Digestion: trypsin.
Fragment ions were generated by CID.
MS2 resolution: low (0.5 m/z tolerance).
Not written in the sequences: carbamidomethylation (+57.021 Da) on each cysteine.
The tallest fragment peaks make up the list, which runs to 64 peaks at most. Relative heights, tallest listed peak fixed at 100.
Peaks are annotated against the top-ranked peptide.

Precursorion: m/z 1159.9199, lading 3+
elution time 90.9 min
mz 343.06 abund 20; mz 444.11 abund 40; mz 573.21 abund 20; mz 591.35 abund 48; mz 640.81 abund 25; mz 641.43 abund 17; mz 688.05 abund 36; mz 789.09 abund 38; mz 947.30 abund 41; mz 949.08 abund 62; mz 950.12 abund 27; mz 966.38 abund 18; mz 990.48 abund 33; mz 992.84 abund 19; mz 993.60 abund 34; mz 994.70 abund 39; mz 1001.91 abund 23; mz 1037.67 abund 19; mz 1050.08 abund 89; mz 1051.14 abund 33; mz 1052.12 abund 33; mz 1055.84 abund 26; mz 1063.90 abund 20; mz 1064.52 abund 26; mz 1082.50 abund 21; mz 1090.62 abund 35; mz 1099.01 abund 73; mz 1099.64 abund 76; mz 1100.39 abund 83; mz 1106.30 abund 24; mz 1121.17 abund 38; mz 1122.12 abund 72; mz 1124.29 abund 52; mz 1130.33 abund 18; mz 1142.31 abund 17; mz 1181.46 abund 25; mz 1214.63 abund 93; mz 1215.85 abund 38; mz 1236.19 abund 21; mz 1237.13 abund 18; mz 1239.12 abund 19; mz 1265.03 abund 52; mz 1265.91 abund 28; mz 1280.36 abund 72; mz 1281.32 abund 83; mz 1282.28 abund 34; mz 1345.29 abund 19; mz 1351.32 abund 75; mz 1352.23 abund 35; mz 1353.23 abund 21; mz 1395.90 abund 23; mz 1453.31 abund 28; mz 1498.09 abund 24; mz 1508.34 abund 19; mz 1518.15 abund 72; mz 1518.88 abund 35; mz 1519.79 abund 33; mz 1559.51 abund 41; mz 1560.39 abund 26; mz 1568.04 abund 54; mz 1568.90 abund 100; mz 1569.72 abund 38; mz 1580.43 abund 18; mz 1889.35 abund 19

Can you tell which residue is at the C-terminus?
R (arginine).

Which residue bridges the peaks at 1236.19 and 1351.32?
The distance between the peaks is 115.13, which fits the residue mass of aspartate (D), 115.03.

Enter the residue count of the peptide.
31 residues long.

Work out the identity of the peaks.
343.06 = y3 +PAR; 444.11 = y4 +T; 688.05 = y6 +DE; 789.09 = y7 +T; 949.08 = y8 +C; 1050.08 = y9 +T; 1236.19 = y10 +W; 1351.32 = y11 +D; 1001.91 = y17^2+; 1099.64 = y19^2+ +PV; 1082.50 = b10; 1181.46 = b11 +V; 591.35 = b11^2+; 1280.36 = b12 +V; 640.81 = b12^2+; 947.30 = b18^2+; 990.48 = b19^2+ +S; 1063.90 = b20^2+ +F; 1121.17 = b21^2+ +D; 1214.63 = b22^2+ +W; 1265.03 = b23^2+ +T; 1345.29 = b24^2+ +C; 1518.15 = b27^2+ +TDE; 1568.04 = b28^2+ +T; 1239.12 = y22-H2O^2+; 966.38 = b9-NH3; 573.21 = b5 or y5; 992.84 = y17-NH3^2+ or y17-H2O^2+; 1453.31 = y26^2+ or b26^2+; 950.12 = y8 isotope; 1051.14 = y9 isotope; 1237.13 = y10 isotope; 1352.23 = y11 isotope

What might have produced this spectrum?
YRPGVPILSVVVPVLSTDSFDWTCTDETPAR
P(correct): 99%

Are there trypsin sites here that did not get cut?
None were missed.

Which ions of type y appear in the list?
y3, y4, y6, y7, y8, y9, y10, y11, y17 and y19.

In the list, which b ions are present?
b10, b11, b12, b18, b19, b20, b21, b22, b23, b24, b27 and b28.

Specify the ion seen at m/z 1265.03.
That's b23^2+ at m/z 1265.03, in other words the first 23 residues (YRPGVPILSVVVPVLSTDSFDWT), charge 2+.